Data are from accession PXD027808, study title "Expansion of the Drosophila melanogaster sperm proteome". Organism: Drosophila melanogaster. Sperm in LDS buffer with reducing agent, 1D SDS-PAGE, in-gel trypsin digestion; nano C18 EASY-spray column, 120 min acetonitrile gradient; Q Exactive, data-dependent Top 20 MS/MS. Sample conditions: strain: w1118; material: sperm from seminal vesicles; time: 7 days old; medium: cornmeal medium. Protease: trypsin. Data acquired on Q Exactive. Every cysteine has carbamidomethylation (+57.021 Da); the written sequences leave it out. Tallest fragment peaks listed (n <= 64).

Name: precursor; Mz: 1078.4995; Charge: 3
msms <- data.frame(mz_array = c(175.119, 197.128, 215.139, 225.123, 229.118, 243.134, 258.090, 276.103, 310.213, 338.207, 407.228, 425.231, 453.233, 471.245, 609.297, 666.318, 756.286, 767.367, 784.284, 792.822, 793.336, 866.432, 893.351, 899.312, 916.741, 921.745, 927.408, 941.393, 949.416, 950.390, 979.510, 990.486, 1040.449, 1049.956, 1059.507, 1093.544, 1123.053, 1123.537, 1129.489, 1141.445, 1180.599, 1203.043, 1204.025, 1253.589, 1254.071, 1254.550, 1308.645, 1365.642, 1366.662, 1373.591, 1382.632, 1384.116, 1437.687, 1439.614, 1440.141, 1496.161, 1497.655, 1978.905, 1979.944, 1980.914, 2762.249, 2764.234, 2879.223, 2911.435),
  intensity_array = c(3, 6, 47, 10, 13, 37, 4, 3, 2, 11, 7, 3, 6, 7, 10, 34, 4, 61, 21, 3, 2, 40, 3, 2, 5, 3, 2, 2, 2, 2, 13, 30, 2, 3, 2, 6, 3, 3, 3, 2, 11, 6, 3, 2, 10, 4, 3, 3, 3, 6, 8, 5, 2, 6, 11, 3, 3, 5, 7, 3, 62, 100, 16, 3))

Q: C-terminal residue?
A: The residue is arginine (R).

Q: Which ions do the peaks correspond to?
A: 175.119 y1 +R, 609.297 y5, 666.318 y6 +G, 767.367 y7 +T, 866.432 y8 +V, 979.510 y9 +L, 1093.544 y10 +N, 1180.599 y11 +S, 1308.645 y12 +Q, 1979.944 y18, 990.486 y18(2+), 1123.053 y21(2+) +GAH, 1203.043 y22(2+) +C, 1253.589 y23(2+) +T, 1439.614 y26(2+) +DPC, 1496.161 y27(2+) +L, 243.134 b2 +EL, 471.245 b4 +LD, 1373.591 y25-17(2+), 225.123 b2-18, 338.207 b3-18, 453.233 b4-18, 215.139 a2, 229.118 int LD, 258.090 int PC

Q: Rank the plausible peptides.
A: ELLDPCTCGAHPPYWAGQSNLVTGPSYSR (near certain)

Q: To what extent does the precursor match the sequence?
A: Referenced to the computed m/z of 1078.4975, the error is +1.9 ppm.

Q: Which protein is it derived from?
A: PFTAIRE-interacting factor 1B (Pif1B, Q8WTI7), residues 146 to 174 (shared; other genes: 1).

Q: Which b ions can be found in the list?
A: b2 and b4.